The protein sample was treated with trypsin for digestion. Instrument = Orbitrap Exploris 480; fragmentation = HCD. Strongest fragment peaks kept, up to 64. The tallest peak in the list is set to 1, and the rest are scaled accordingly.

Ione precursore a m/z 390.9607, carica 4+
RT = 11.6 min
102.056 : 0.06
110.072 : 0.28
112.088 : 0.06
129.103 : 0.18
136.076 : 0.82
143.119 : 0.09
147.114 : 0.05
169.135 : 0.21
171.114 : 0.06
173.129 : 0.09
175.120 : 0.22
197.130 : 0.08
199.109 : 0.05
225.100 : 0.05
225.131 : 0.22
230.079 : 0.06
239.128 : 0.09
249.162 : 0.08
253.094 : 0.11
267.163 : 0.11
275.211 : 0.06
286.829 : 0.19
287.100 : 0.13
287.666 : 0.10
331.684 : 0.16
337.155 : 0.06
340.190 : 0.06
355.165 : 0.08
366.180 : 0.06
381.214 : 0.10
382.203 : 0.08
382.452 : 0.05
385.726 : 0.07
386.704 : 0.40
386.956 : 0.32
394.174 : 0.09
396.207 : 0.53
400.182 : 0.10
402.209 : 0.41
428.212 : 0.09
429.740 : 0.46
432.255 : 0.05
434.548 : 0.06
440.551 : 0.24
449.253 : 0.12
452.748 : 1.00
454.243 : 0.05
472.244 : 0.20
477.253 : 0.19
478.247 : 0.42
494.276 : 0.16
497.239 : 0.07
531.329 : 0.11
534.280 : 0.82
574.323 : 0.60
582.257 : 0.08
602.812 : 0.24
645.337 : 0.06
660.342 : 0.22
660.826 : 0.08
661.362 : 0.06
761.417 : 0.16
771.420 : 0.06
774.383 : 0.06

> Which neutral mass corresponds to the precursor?
1559.814 Da [(m/z − 1.00728) × 4].

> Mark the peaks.
y1 +R 175.120, y4++ +TTR 267.163, y5++ +E 331.684, y6++ +E 396.207, y7++ +L 452.748, y8++ +Y 534.280, y9++ +H 602.812, y9+++ 402.209, y10+++ +D 440.551, y11+++ +L 478.247, b4 494.276, y5-NH3 645.337, y6-NH3 774.383, b3-NH3 340.190, b4-NH3 477.253, b4-NH3++ 239.128, p-NH3++++ 386.704, int DH-CO 225.100, int DH 253.094, int LDH 366.180, imm. E 102.056, imm. H 110.072, imm. R-NH3 112.088, imm. Y 136.076, p-NH3++++ iso1 386.956

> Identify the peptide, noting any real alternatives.
KLDHYLEETTRR
Confidence: confident, 99%

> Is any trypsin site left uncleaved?
2 skipped, after K1 and R11.

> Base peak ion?
m/z 452.748: y7++, the last 7 residues (LEETTRR), charge 2+.